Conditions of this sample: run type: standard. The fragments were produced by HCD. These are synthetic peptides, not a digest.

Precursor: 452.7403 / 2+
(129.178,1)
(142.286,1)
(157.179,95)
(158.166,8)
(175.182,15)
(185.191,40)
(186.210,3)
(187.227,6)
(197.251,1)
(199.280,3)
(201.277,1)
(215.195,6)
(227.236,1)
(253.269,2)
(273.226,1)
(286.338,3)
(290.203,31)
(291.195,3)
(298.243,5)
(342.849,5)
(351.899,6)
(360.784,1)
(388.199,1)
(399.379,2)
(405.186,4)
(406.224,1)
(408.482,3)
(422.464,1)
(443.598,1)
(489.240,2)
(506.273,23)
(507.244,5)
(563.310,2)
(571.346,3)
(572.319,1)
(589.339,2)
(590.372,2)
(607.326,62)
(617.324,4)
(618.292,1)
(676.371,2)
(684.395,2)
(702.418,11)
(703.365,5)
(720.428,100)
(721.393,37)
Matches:
#1 AILTTDDR	0.60
#2 another sequence or form	0.40
Measured neutral mass: 903.466 Da
Peak assignments: -